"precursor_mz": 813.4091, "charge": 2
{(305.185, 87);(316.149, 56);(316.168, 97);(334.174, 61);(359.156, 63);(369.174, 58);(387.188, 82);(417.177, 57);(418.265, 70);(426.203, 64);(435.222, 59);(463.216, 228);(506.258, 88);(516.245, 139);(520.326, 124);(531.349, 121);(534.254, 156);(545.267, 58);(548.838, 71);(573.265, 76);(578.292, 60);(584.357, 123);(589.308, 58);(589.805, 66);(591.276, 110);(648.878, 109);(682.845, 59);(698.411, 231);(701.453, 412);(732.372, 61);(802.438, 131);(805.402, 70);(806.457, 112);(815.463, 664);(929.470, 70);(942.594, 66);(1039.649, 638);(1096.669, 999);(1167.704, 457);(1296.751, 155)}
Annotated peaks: 359.156 b4
Best match: TGEAVYLDFAAAIER - low, 60%; or TFTVSGSIRNEETGK - very low, 5%; or something unlisted - very low, 35%
The evidence is split between these peptides.
Neutral mass: 1624.804 Da

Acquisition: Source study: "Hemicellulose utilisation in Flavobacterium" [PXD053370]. Taxonomy: Flavobacterium sp. F52. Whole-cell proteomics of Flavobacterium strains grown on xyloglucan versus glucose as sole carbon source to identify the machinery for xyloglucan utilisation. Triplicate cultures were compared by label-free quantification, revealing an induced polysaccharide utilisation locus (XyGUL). The sample: strain: DSM2064 (UW101); material: whole cells; medium: minimal A medium with xyloglucan. The sample was digested using trypsin. Analysis was carried out on Orbitrap Fusion.